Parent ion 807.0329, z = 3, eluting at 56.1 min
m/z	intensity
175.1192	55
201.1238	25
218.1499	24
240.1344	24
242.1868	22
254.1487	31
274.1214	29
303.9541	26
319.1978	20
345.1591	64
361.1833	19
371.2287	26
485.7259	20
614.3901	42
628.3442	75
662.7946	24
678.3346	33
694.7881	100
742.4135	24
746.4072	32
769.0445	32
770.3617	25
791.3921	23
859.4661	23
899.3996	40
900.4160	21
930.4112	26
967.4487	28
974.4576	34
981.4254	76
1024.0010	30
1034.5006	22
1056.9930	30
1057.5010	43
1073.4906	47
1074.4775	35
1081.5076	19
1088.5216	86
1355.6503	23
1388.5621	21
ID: EQGTASMDVELSHAEVEGSWTR [about even]
Neutral mass: 2418.077 Da
Annotation: 175.1192 = y1; 1034.5006 = y9; 1081.5076 = y20 2+; 791.3921 = y14-H2O 2+

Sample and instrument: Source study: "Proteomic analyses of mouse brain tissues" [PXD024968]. The sample was sourced from Mus musculus. Cleaved with trypsin. The instrument in this experiment was Q Exactive HF; ions were fragmented by HCD.